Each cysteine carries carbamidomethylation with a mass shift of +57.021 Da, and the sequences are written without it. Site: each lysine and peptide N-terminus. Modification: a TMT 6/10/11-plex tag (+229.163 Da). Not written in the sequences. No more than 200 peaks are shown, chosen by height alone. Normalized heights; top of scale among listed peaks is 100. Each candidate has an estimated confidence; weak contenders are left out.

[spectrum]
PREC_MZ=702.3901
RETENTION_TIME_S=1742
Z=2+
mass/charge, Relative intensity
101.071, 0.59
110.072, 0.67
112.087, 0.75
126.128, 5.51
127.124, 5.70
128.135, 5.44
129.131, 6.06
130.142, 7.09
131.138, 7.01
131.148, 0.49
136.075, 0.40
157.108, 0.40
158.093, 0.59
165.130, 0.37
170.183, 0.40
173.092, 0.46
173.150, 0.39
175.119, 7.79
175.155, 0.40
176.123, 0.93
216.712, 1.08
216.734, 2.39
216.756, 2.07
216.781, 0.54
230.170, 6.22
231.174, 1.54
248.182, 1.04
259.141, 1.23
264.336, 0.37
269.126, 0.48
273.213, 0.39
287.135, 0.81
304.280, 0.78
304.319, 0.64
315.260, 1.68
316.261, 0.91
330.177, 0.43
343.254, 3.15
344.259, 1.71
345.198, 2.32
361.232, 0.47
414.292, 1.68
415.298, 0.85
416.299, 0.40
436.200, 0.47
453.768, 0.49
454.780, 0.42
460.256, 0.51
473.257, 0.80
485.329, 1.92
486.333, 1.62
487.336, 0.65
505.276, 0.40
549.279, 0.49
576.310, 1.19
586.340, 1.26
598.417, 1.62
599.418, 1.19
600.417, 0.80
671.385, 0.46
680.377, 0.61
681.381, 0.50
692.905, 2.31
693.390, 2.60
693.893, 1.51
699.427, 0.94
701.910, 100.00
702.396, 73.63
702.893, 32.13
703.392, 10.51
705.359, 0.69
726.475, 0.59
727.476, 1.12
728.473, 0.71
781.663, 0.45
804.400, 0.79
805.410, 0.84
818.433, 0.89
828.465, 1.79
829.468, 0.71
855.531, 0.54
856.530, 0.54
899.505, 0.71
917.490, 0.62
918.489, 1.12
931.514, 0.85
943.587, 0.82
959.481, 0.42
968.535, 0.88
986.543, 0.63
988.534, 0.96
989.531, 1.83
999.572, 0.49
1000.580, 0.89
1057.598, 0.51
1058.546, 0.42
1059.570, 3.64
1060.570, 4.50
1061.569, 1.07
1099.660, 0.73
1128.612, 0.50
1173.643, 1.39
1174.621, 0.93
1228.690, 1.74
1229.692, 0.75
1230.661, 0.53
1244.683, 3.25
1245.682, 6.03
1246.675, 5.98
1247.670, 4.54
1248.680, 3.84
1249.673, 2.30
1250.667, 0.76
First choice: DQLLEASAATR (almost certain)
Elemental formula: C56[13C]4H103N16[15N]O21; Error: +2.7 ppm; Matched intensity: 22%; Cleavages seen: 9 of 10; Source protein: Inositol 1,4,5-trisphosphate-gated calcium channel ITPR1 (Itpr1, P29994); Position in protein: 1914-1924; Measured neutral mass: 1402.766 Da; Order taken from the database: none
Interpreted peaks: immonium Q = 101.071; immonium R-NH3 = 112.087; tag reporter = 126.128; tag reporter = 127.124; tag reporter = 128.135; tag reporter = 129.131; tag reporter = 130.142; tag reporter = 131.138; tag reporter = 131.148; y1-H2O = 157.108; y1-NH3 = 158.093; y1 = 175.119; y1 isotope = 176.123; tag ion = 230.170; tag ion isotope = 231.174; y2-NH3 = 259.141; y3-NH3 = 330.177; b1 = 345.198; b2 = 473.257; y5 = 505.276; y6 = 576.310; b3 = 586.340; prec-H2O++ = 693.390; prec-H2O++ isotope = 693.893; b4 = 699.427; y7 = 705.359; y8 = 818.433; b5 = 828.465; b5 isotope = 829.468; b6 = 899.505; y9 = 931.514; b7-H2O = 968.535; b7 = 986.543; y10 = 1059.570; y10 isotope = 1060.570; y10 2nd isotope = 1061.569; b9 = 1128.612

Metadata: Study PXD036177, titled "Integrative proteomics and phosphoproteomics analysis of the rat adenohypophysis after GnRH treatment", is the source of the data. The sample is from Rattus norvegicus. Conditions of this sample: material: adenohypophysis; multiplexed conditions: negative control and GnRH (gonadorelin) treated. The peptides come from proteins digested with trypsin. Data were collected with HCD fragmentation on Q Exactive HF.